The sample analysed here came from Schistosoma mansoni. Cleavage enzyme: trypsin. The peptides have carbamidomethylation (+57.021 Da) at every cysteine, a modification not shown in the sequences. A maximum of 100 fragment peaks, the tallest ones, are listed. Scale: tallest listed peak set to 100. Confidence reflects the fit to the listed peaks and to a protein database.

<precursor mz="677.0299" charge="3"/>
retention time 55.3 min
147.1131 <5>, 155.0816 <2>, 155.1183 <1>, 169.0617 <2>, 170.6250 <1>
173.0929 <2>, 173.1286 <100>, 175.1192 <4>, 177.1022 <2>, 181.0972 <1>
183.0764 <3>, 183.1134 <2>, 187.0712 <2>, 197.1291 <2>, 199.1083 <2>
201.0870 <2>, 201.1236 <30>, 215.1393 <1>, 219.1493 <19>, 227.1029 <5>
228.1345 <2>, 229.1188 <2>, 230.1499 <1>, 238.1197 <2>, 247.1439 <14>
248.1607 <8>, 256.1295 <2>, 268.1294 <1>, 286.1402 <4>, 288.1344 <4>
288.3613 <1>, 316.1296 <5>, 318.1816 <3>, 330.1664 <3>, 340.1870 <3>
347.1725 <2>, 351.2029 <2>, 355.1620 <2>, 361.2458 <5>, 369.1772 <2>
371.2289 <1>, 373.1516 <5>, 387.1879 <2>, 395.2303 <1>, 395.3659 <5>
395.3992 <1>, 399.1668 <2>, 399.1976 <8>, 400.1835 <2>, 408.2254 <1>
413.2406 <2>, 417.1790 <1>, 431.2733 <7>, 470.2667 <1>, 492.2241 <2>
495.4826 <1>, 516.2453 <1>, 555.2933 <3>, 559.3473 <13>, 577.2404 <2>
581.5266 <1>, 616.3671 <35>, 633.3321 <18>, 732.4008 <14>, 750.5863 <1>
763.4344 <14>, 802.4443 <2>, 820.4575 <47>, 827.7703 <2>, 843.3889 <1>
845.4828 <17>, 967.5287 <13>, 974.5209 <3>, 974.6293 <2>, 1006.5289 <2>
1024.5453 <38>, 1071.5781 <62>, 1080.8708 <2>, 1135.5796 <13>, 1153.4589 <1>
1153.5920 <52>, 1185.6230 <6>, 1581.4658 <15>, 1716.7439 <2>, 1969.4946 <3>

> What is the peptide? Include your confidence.
VFAQLGDLNPELVSDQKR, 99%

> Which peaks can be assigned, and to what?
175.1192 (y1+) | 219.1493 (a2+) | 247.1439 (b2+) | 286.1402 (internal LGD) | 318.1816 (b3+) | 340.1870 (internal PEL) | 347.1725 (internal FAQ) | 400.1835 (internal GDLN) | 431.2733 (y3+) | 633.3321 (y5+) | 732.4008 (y6+) | 845.4828 (y7+) | 974.5209 (y8+) | 1071.5781 (y9+) | 1185.6230 (y10+)
Probably mixed in: TVEGFGFGPTLTK [z=2] - 147.1131 (y1+) | 201.1236 (b2+) | 248.1607 (y2+) | 330.1664 (b3+) | 361.2458 (y3+) | 387.1879 (b4+) | 559.3473 (y5+) | 616.3671 (y6+) | 763.4344 (y7+) | 820.4575 (y8+) | 967.5287 (y9+) | 1024.5453 (y10+) | 1153.5920 (y11+)